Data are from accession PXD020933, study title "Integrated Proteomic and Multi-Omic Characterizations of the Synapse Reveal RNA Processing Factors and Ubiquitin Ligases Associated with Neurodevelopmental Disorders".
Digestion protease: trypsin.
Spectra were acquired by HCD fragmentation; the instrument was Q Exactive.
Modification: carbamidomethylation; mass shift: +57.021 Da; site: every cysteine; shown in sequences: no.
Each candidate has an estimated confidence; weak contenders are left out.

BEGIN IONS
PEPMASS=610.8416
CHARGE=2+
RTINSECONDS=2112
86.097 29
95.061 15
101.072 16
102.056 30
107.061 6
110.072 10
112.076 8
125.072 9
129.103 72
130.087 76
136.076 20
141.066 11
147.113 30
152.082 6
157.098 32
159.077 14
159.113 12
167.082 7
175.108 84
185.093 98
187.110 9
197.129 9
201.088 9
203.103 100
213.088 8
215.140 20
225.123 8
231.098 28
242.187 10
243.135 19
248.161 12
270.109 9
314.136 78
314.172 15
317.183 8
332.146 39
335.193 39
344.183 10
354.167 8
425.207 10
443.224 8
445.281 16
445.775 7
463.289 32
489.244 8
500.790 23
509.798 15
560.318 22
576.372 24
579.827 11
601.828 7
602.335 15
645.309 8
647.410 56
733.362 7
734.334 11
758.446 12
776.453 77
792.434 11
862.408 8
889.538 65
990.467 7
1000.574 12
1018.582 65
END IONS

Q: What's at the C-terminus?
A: The residue is lysine (K).

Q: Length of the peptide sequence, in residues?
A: 11 residues.

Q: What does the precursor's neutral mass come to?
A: (m/z − 1.00728) × 2 = 1219.669 Da.

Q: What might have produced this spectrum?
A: TTELEALKSTK [0.99]

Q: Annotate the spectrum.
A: 86.097 (immonium L/I) | 102.056 (immonium E) | 129.103 (y1-H2O) | 130.087 (y1-NH3) | 147.113 (y1) | 175.108 (a2) | 185.093 (b2-H2O) | 201.088 (EA internal) | 203.103 (b2) | 213.088 (TE-H2O internal) | 215.140 (EL-CO internal) | 225.123 (EL-H2O internal) | 231.098 (TE internal) | 242.187 (LK internal) | 243.135 (EL internal) | 248.161 (y2) | 314.136 (b3-H2O) | 314.172 (LEA internal) | 317.183 (y3-H2O) | 332.146 (b3) | 335.193 (y3) | 344.183 (TEL internal) | 445.281 (y4-H2O) | 463.289 (y4) | 500.790 (y9-H2O 2+) | 509.798 (y9 2+) | 560.318 (y10 2+) | 576.372 (y5) | 602.335 (p-NH3 2+) | 645.309 (b6) | 647.410 (y6) | 758.446 (y7-H2O) | 776.453 (y7) | 889.538 (y8) | 1000.574 (y9-H2O) | 1018.582 (y9)

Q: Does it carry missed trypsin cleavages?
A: 1 altogether: after K8.

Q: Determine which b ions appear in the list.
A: b2, b3 and b6.